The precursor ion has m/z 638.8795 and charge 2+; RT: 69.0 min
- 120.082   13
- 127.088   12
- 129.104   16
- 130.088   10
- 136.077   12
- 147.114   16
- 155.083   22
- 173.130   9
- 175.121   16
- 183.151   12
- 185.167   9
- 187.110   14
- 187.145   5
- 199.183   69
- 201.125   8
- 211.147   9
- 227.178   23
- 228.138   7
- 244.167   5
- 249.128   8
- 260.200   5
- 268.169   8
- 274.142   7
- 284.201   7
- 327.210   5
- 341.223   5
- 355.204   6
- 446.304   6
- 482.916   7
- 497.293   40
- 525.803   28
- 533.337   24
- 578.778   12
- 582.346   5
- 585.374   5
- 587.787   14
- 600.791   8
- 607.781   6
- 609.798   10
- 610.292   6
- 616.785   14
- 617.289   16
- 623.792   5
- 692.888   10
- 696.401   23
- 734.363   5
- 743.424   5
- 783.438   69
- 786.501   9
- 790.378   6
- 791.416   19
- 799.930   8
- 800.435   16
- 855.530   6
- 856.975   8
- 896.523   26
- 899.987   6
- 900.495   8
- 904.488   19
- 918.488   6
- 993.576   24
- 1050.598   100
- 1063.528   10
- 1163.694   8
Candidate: ILGPLSYSK(+58.01)IK, probability 0.75; or other, probability 0.25
Matched peaks:
- 147.114: y1+
- 260.200: y2+
- 446.304: y3+
- 533.337: y4+
- 696.401: y5+
- 783.438: y6+
- 896.523: y7+
- 993.576: y8+
- 497.293: y8++
- 1050.598: y9+
- 525.803: y9++
- 1163.694: y10+
- 582.346: y10++
- 227.178: b2+
- 284.201: b3+
- 129.104: y1-H2O+
- 130.088: y1-NH3+
- 199.183: a2+
- 127.088: GP-CO internal
- 155.083: GP internal
- 173.130: LS-CO internal
- 183.151: PL-CO internal
- 201.125: LS internal
- 211.147: PL internal
- 268.169: LGP internal
- 274.142: SK(+58.01) internal
- 355.204: GPLS internal
- 136.077: imm. Y

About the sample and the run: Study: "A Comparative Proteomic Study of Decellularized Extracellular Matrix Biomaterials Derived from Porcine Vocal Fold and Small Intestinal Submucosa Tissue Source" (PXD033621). The sample material stems from Sus scrofa. Sample conditions: material: small intestinal submucosa; treatment: decellularized (commercial). The protease here was trypsin. MS instrument: Orbitrap Fusion.